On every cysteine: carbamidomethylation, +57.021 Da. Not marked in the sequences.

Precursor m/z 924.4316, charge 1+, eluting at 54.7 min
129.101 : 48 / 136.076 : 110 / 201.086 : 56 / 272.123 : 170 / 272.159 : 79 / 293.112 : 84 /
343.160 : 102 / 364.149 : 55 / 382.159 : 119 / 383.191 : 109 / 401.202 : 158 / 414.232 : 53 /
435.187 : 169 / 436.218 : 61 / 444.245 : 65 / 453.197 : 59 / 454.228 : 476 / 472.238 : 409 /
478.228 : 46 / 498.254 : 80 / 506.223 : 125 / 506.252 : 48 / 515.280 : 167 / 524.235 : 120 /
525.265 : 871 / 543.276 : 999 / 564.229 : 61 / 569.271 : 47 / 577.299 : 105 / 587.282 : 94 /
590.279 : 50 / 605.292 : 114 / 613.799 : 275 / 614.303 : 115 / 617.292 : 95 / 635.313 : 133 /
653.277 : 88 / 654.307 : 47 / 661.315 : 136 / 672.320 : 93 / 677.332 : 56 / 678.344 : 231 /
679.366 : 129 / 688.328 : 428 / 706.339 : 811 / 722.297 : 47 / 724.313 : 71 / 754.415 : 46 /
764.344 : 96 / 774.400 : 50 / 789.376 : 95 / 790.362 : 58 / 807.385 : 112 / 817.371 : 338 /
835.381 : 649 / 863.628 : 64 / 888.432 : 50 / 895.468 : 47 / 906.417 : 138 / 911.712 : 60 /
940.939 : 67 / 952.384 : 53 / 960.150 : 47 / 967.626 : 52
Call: SLAEAAYEA
Estimated confidence: 99%
Calculated mass: 923.4236 Da
Explained intensity: 73%
Bond coverage: 7 of 8
Residues the ladder does not order: S1-L2
Peak labels:
b6 543.276
b6-H2O 525.265
b7 706.339
b8 835.381
b5-H2O 454.228
b7-H2O 688.328
b5 472.238
b8-H2O 817.371
a7 678.344
int. AEA 272.123
y4-H2O 435.187
a6 515.280
b4 401.202
prec-H2O 906.417
y5-H2O 506.223
y5 524.235
y3 382.159
a8 807.385
Imm-Y 136.076
b4-H2O 383.191
int. AEAA 343.160
y6 653.277
int. YE 293.112
b3 272.159
y7 724.313
a5 444.245
y4 453.197
y2-H2O 201.086
y3-H2O 364.149

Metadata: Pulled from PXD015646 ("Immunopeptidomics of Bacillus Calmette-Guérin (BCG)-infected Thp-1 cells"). Sample details: organism: Homo sapiens infected with Mycobacterium bovis BCG; strain: THP-1; material: macrophage-like cells (PMA-differentiated); treatment: infection with BCG-GFP; extract: HLA class I-bound peptides (W6/32 immunoprecipitation); fraction: pooled even HPLC fractions. The spectra come from peptides that were not subjected to protease digestion. Spectra from Orbitrap Fusion Lumos.